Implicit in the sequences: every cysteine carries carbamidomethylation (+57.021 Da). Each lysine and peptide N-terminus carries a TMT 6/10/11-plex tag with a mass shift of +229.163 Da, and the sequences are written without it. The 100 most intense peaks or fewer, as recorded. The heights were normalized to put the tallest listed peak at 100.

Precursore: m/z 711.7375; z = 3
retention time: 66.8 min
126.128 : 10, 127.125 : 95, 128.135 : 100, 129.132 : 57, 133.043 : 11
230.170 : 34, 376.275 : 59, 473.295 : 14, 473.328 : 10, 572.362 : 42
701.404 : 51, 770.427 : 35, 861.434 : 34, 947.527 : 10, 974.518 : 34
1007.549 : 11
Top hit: VSGVECLIVANDATVK
Confidence in the match: strong, 90%
Molecular formula: C87[13C]8H163N21[15N]2O29S; Monoisotopic mass: 2132.1917 Da; Precursor mass error: -0.5 ppm; Explained intensity: 89%; Backbone bonds with an ion: 6 of 15; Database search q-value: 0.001; Organism: Danio rerio; Observed mass: 2132.191 Da; Order not fixed by the main ion series: V1-G3, I8-V15
Fragment ions: tag reporter at 128.135, tag reporter at 127.125, y1 at 376.275, tag reporter at 129.132, b5 at 701.404, b4 at 572.362, b7 at 974.518, intact tag at 230.170, b6 at 861.434, b3 at 473.295, C(cam) immonium at 133.043, tag reporter at 126.128

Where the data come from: Taxon: Danio rerio. Conditions of this sample: material: liver; time: 21 days exposure. Digestion was done with trypsin. Acquisition was done on Q Exactive.